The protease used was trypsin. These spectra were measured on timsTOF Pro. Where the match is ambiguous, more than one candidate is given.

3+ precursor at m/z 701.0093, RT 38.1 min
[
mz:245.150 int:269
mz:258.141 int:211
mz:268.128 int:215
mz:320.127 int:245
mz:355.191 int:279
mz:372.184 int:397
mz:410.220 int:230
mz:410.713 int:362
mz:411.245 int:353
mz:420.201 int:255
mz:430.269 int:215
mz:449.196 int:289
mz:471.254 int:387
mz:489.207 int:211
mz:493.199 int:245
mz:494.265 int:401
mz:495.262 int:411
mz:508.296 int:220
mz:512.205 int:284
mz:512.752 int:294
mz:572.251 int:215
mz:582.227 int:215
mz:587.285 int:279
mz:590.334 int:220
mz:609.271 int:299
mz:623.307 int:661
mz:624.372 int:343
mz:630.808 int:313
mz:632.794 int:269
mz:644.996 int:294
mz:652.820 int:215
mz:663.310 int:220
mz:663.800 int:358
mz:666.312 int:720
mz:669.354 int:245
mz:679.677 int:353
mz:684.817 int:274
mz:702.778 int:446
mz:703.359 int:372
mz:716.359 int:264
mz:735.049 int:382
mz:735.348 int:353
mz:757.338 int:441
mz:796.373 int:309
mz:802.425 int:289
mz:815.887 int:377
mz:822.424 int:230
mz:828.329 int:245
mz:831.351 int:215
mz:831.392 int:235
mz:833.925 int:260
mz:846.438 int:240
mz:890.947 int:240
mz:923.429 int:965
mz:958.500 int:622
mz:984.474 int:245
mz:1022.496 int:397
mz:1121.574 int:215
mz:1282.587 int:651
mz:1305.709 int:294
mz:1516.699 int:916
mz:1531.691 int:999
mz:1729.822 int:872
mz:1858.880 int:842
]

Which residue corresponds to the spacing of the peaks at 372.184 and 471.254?
The match is valine (V): gap 99.070, residue mass 99.068.

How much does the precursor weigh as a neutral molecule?
The expression (m/z − 1.00728) × 3 evaluates to 2100.006 Da.

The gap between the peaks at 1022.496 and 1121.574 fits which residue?
It works out to 99.078, which fits valine (V) (residue mass 99.068).

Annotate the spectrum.
494.265 y4 | 623.307 y5 +E | 923.429 y7 +YH | 1022.496 y8 +V | 1121.574 y9 +V | 684.817 y11(2+) +SC(cam) | 1531.691 y12 +Y | 815.887 y13(2+) +V | 1729.822 y14 +V | 1858.880 y15 +E | 372.184 b3 +NKE | 471.254 b4 +V | 410.713 b7(2+) +VYS | 430.269 y4-CH4SO | 958.500 y8-CH4SO | 632.794 y10-NH3(2+) | 652.820 y11-CH4SO(2+) | 757.338 y12-H2O(2+) | 716.359 b6-NH3 | 679.677 parent-CH4SO(3+)

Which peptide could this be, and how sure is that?
NKEVVYSC(cam)VVYHESM(ox)IK [99%]

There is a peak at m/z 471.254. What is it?
Ion: b4. m/z: 471.254. Corresponds to the first 4 residues (NKEV), charge 1+.

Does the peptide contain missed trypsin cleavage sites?
The missed-cleavage count is 1, with no cut after K2.

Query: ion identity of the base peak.
The ion observed at m/z 1531.691 is y12. It represents the last 12 residues (YSCVVYHESMIK), charge 1+.